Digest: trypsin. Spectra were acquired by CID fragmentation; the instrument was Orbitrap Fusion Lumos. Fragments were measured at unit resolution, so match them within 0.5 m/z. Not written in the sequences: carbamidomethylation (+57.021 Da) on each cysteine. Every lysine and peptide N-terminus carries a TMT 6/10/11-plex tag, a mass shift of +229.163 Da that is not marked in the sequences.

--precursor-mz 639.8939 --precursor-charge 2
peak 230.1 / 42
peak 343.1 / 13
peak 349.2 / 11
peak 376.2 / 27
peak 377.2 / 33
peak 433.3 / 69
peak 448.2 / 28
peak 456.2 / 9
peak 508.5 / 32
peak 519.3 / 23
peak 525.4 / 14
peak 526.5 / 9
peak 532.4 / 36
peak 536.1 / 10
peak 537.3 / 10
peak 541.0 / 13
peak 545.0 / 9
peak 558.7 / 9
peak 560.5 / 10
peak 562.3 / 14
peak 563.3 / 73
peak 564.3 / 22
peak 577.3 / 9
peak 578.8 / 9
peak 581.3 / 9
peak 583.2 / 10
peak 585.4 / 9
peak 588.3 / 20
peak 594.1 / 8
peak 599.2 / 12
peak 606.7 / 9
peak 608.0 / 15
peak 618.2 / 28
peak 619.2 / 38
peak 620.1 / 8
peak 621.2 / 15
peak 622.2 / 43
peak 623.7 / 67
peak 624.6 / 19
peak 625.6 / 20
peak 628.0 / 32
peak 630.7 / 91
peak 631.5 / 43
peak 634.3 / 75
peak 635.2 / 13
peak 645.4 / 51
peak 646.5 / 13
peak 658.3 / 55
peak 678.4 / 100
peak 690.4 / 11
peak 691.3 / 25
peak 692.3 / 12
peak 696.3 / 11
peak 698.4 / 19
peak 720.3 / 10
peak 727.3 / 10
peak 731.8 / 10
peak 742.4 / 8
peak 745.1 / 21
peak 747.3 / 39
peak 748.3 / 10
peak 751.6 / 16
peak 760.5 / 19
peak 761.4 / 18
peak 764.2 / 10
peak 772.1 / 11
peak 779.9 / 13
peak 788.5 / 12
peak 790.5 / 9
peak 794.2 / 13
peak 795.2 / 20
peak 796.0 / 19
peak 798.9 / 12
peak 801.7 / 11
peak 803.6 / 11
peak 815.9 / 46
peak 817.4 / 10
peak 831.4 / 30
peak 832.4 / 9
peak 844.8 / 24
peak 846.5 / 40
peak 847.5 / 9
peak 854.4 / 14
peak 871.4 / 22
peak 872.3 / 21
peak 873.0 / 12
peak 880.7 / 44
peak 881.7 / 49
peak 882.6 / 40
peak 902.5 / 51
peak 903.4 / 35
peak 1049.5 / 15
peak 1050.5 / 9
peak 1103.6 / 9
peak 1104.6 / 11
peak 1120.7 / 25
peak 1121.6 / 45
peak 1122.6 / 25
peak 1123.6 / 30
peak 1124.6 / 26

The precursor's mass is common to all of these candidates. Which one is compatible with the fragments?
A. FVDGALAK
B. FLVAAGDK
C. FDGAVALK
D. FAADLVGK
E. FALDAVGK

D

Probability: 0.99
Assigned peaks: [(376.2, "y1"), (433.3, "y2"), (532.4, "y3"), (645.4, "y4"), (760.5, "y5"), (831.4, "y6"), (902.5, "y7"), (377.2, "b1"), (448.2, "b2"), (519.3, "b3"), (634.3, "b4"), (747.3, "b5"), (846.5, "b6"), (742.4, "y5-H2O"), (349.2, "a1"), (630.7, "prec-H2O^2"), (635.2, "b4 13C"), (646.5, "y4 13C"), (748.3, "b5 13C"), (832.4, "y6 13C"), (847.5, "b6 13C")]